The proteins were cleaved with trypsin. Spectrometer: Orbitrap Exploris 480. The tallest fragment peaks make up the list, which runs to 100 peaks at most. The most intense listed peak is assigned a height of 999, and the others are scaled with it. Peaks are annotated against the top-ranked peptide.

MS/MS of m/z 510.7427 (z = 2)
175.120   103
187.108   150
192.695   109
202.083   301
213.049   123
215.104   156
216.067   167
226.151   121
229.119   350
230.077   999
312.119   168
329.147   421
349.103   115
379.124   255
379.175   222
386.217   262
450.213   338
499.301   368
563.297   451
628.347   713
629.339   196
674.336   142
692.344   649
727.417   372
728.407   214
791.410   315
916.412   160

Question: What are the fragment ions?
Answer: 175.120 y1, 379.175 y3, 450.213 y4, 563.297 y5, 692.344 y6, 791.410 y7, 230.077 b2, 329.147 b3, 386.217 y4-CH4SO, 499.301 y5-CH4SO, 628.347 y6-CH4SO, 674.336 y6-H2O, 213.049 b2-NH3, 312.119 b3-NH3, 202.083 a2, 187.108 int. DV-CO, 215.104 int. DV, 229.119 int. VE

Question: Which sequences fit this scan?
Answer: NDVELAGM[+15.9949]R
Assignment confidence: 0.99
Close rivals: none close

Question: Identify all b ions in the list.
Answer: b2 and b3.

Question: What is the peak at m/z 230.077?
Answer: The m/z 230.077 peak is b2, meaning the first 2 residues (ND), charge 1+.